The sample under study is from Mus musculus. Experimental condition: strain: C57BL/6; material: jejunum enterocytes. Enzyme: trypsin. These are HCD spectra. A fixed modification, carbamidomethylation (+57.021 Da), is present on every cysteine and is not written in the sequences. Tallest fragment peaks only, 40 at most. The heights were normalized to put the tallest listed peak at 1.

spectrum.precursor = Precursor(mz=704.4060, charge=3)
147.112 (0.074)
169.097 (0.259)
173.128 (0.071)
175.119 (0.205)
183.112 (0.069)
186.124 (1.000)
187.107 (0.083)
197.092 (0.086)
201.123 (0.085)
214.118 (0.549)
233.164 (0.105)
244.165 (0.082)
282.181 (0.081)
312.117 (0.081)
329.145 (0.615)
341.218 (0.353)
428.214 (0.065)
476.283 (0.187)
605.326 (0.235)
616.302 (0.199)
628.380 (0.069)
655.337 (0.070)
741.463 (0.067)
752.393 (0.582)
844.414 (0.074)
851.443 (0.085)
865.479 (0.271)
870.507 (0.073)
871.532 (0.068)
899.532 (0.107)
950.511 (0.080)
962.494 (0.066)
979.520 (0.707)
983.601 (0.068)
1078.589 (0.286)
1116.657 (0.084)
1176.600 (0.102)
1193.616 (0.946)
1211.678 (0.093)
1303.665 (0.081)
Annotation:
| m/z | ion |
|---|---|
| 341.218 | y3 |
| 201.123 | b2 |
| 1116.657 | y10 |
| 244.165 | y2 |
| 147.112 | y1 |
| 173.128 | a2 |
| 183.112 | b2-H2O |
Likeliest peptide: VTIPALASQNPAIHPFIPPK
Confidence: probable, 90%
Calculated mass: 2110.1939 Da
Backbone bonds with an ion: 5 of 19
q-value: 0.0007
Measured neutral mass: 2110.196 Da
Residues the ladder does not order: V1-T2, I3-N10, P11-I17
Probably co-isolated: NVDVNLFESTIR [z=2] - y1 175.119, b2 214.118, b3 329.145, b4 428.214, y4 476.283, y5 605.326, b6 655.337, y6 752.393, y7 865.479, y8 979.520, y9 1078.589, y10 1193.616